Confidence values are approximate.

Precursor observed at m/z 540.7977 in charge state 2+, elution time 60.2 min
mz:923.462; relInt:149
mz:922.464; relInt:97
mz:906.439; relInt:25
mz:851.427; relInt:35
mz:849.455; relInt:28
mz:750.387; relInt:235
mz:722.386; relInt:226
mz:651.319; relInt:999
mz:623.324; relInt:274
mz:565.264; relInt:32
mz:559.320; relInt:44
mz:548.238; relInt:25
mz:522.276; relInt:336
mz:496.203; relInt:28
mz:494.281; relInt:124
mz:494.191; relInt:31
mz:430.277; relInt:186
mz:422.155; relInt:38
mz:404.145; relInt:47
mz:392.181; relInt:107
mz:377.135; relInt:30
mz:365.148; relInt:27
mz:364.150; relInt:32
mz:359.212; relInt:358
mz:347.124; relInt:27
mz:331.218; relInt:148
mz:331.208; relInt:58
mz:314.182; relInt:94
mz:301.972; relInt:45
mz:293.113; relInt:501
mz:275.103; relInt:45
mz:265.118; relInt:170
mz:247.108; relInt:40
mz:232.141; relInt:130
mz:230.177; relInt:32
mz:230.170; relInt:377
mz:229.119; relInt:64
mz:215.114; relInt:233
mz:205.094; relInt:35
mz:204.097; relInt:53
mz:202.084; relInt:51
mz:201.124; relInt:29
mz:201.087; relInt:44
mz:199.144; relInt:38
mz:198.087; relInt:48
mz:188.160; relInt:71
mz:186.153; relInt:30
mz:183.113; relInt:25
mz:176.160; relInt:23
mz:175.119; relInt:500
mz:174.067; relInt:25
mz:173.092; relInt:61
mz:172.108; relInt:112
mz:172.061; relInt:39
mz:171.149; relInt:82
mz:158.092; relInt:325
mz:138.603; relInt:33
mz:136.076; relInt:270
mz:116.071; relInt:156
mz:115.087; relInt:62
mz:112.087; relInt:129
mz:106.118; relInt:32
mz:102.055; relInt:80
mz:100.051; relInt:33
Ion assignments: 102.055 is E immonium | 112.087 is R-NH3 immonium | 136.076 is Y immonium | 158.092 is y1-NH3 | 171.149 is int. VV-CO | 175.119 is y1 | 199.144 is int. VV | 201.124 is int. EV-CO | 215.114 is y2-NH3 | 229.119 is int. EV | 230.170 is intact tag | 232.141 is y2 | 265.118 is int. YE-CO | 275.103 is int. YE-H2O | 293.113 is int. YE | 314.182 is y3-NH3 | 331.208 is y3 | 331.218 is a1 | 359.212 is b1 | 392.181 is int. YEV | 430.277 is y4 | 494.281 is a2 | 522.276 is b2 | 559.320 is y5 | 623.324 is a3 | 651.319 is b3 | 722.386 is y6 | 750.387 is b4 | 849.455 is b5
Top hit: [TMT6plex]-EYEVVGR, probability 0.99
Molecular formula: C45[13C]4H78N11[15N]O15
Mass error: -0.5 ppm
Backbone bonds with an ion: 6 of 6
From protein: Large ribosomal subunit protein eL20 (RpL18A, P41093)
Position in protein: 9-15
Residues whose order the peaks leave open: none

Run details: The sample comes from Drosophila melanogaster. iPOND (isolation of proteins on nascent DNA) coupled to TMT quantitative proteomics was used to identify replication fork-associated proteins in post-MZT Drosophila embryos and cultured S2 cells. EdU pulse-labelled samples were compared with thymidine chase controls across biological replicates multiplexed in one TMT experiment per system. Sample conditions: material: whole embryos; time: 3-5 h after egg laying (post-MZT); extract: iPOND streptavidin pull-down of EdU-labelled nascent chromatin; multiplexed conditions: EdU pulse and thymidine chase replicates. enzyme=trypsin. Dissociation method: HCD.